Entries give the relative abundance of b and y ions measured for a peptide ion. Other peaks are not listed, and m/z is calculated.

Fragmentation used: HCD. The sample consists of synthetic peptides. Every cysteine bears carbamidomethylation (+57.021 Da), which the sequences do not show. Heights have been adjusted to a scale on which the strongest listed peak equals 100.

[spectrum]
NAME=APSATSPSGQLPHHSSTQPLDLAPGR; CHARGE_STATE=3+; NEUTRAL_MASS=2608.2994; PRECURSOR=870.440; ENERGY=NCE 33
moz=169.097, i=52, label=b2+
moz=175.119, i=17, label=y1+
moz=256.129, i=63, label=b3+
moz=257.161, i=7, label=y5++
moz=327.166, i=28, label=b4+
moz=329.193, i=45, label=y3+
moz=400.230, i=25, label=y4+
moz=428.214, i=16, label=b5+
moz=513.314, i=99, label=y5+
moz=515.246, i=7, label=b6+
moz=628.341, i=16, label=y6+
moz=689.857, i=20, label=y13++
moz=728.352, i=11, label=b15++
moz=758.387, i=13, label=y14++
moz=806.913, i=48, label=y15++
moz=838.478, i=62, label=y8+
moz=863.455, i=17, label=y16++
moz=955.995, i=13, label=y18++
moz=966.537, i=10, label=y9+
moz=999.511, i=11, label=y19++
moz=1048.038, i=100, label=y20++
moz=1067.584, i=17, label=y10+
moz=1091.554, i=57, label=y21++
moz=1142.078, i=26, label=y22++
moz=1154.616, i=16, label=y11+
moz=1221.112, i=26, label=y24++
moz=1241.648, i=39, label=y12+
moz=1378.707, i=28, label=y13+
moz=1612.819, i=34, label=y15+

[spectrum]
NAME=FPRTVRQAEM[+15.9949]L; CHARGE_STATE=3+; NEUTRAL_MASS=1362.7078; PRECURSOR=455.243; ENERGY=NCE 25
moz=132.102, i=10, label=y1+
moz=279.137, i=3, label=y2+
moz=379.227, i=1, label=b6++
moz=443.256, i=2, label=b7++
moz=478.775, i=9, label=b8++
moz=543.296, i=95, label=b9++
moz=608.827, i=5, label=y10++
moz=616.814, i=100, label=b10++

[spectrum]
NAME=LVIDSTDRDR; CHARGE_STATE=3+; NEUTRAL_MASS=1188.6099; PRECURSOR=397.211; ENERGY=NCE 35
moz=175.119, i=36, label=y1+
moz=213.160, i=13, label=b2+
moz=223.627, i=28, label=y3++
moz=290.146, i=3, label=y2+
moz=331.664, i=2, label=y5++
moz=375.180, i=89, label=y6++
moz=432.694, i=29, label=y7++
moz=446.247, i=2, label=y3+
moz=489.236, i=100, label=y8++
moz=538.770, i=35, label=y9++
moz=749.354, i=2, label=y6+
moz=864.381, i=3, label=y7+

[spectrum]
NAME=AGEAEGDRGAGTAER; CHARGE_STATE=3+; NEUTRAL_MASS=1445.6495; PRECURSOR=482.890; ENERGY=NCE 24
moz=129.066, i=14, label=b2+
moz=175.119, i=2, label=y1+
moz=238.627, i=1, label=y4++
moz=258.108, i=19, label=b3+
moz=267.138, i=1, label=y5++
moz=329.146, i=7, label=b4+
moz=375.199, i=2, label=y3+
moz=393.672, i=1, label=b8++
moz=409.217, i=4, label=y8++
moz=422.183, i=2, label=b9++
moz=457.702, i=1, label=b10++
moz=458.188, i=4, label=b5+
moz=466.731, i=3, label=y9++
moz=476.246, i=1, label=y4+
moz=495.242, i=51, label=y10++
moz=533.268, i=7, label=y5+
moz=559.763, i=60, label=y11++
moz=595.281, i=100, label=y12++
moz=659.803, i=33, label=y13++
moz=661.326, i=1, label=y7+
moz=688.313, i=51, label=y14++
moz=786.338, i=1, label=b8+

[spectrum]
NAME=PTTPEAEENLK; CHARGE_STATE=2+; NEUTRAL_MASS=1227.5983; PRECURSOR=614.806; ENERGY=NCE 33
moz=147.113, i=12, label=y1+
moz=199.108, i=47, label=b2+
moz=260.197, i=5, label=y2+
moz=300.155, i=18, label=b3+
moz=374.240, i=14, label=y3+
moz=465.232, i=60, label=y8++
moz=503.282, i=11, label=y4+
moz=515.756, i=20, label=y9++
moz=526.251, i=2, label=b5+
moz=597.288, i=6, label=b6+
moz=632.325, i=10, label=y5+
moz=703.362, i=21, label=y6+
moz=726.330, i=1, label=b7+
moz=832.405, i=14, label=y7+
moz=855.373, i=2, label=b8+
moz=929.457, i=100, label=y8+
moz=969.416, i=2, label=b9+
moz=1030.505, i=28, label=y9+
moz=1131.553, i=18, label=y10+

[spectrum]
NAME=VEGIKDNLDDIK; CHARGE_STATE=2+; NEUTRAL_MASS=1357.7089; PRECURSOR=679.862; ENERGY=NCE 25
moz=147.113, i=34, label=y1+
moz=229.118, i=18, label=b2+
moz=260.197, i=100, label=y2+
moz=286.140, i=25, label=b3+
moz=375.224, i=22, label=y3+
moz=399.224, i=13, label=b4+
moz=480.753, i=7, label=y8++
moz=490.251, i=3, label=y4+
moz=550.267, i=15, label=b10++
moz=565.806, i=94, label=y10++
moz=603.335, i=3, label=y5+
moz=630.328, i=30, label=y11++
moz=642.346, i=12, label=b6+
moz=717.378, i=15, label=y6+
moz=756.389, i=3, label=b7+
moz=832.405, i=29, label=y7+
moz=869.473, i=4, label=b8+
moz=960.500, i=49, label=y8+
moz=984.500, i=20, label=b9+
moz=1099.527, i=98, label=b10+
moz=1130.605, i=23, label=y10+
moz=1212.611, i=27, label=b11+

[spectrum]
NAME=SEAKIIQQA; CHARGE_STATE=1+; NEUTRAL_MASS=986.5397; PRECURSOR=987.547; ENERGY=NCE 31
moz=217.082, i=14, label=b2+
moz=218.114, i=5, label=y2+
moz=288.119, i=17, label=b3+
moz=346.172, i=4, label=y3+
moz=416.214, i=35, label=b4+
moz=529.298, i=100, label=b5+
moz=642.382, i=35, label=b6+
moz=700.435, i=4, label=y6+
moz=770.441, i=12, label=b7+
moz=771.472, i=6, label=y7+
moz=898.499, i=6, label=b8+

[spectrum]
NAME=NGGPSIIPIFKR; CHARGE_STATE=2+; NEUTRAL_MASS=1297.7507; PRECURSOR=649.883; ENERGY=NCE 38
moz=172.072, i=21, label=b2+
moz=175.119, i=41, label=y1+
moz=229.093, i=8, label=b3+
moz=303.214, i=2, label=y2+
moz=326.146, i=1, label=b4+
moz=450.282, i=5, label=y3+
moz=487.313, i=2, label=y8++
moz=535.840, i=2, label=y9++
moz=563.366, i=1, label=y4+
moz=660.419, i=100, label=y5+
moz=773.503, i=43, label=y6+
moz=886.587, i=14, label=y7+
moz=973.619, i=16, label=y8+
moz=1070.672, i=19, label=y9+
moz=1127.693, i=4, label=y10+

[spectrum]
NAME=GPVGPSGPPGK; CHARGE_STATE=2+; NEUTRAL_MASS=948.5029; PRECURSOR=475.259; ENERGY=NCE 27
moz=147.113, i=2, label=y1+
moz=155.081, i=59, label=b2+
moz=204.134, i=5, label=y2+
moz=254.150, i=22, label=b3+
moz=301.187, i=7, label=y3+
moz=311.171, i=20, label=b4+
moz=320.177, i=7, label=y7++
moz=348.687, i=2, label=y8++
moz=398.240, i=10, label=y4+
moz=408.224, i=1, label=b5+
moz=446.748, i=15, label=y10++
moz=455.261, i=8, label=y5+
moz=495.256, i=2, label=b6+
moz=542.293, i=4, label=y6+
moz=552.278, i=3, label=b7+
moz=639.346, i=47, label=y7+
moz=649.330, i=2, label=b8+
moz=696.367, i=100, label=y8+
moz=746.383, i=2, label=b9+
moz=795.436, i=27, label=y9+
moz=803.405, i=2, label=b10+